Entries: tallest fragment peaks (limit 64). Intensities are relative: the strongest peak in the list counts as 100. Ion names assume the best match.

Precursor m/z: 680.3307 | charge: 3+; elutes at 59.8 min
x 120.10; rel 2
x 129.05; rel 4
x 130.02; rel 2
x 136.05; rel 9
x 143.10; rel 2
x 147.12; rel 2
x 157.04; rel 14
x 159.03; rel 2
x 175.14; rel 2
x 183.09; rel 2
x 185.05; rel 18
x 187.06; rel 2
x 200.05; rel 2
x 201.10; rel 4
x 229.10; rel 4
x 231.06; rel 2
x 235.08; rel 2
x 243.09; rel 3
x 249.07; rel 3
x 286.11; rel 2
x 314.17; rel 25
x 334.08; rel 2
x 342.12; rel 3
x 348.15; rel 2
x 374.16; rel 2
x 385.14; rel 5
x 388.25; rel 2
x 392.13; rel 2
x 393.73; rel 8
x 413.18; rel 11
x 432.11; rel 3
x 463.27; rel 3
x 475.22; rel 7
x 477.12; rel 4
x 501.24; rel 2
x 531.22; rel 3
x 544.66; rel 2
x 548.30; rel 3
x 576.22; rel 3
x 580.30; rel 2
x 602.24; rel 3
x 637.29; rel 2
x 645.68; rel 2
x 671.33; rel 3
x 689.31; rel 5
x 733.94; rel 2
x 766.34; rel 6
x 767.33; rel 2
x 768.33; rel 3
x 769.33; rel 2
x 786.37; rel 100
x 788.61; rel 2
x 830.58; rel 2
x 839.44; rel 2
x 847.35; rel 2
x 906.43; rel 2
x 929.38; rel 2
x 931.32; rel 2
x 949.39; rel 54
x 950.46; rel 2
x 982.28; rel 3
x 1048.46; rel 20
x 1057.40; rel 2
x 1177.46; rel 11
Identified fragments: y2 = 249.07 | y4 = 463.27 | y8 = 982.28 | y13^2 = 786.37 | b3^2 = 157.04 | b6 = 580.30 | b8 = 766.34 | b9 = 929.38 | b15^2 = 839.44 | F immonium = 120.10 | Y immonium = 136.05 | b8 M+1 = 767.33
Top hit: RVGPGLGEYQFDKETLDD
Confidence: 99%
Elemental formula: C89H135N23O32
Mass error: +2.9 ppm
Intensity explained: 36%
Organism: Exaiptasia diaphana
Residues whose order the peaks leave open: R1-G3, P4-G5, G7-E8, F11-E14

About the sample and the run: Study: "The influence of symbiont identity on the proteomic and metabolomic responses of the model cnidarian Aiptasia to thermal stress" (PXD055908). The sample analysed here came from Exaiptasia diaphana. Experimental condition: material: host tissue fraction (symbionts removed). The proteins had been digested by trypsin. Run on Orbitrap Fusion Lumos, fragmented with HCD. Fragment masses are of low resolution, good to about 0.5 m/z.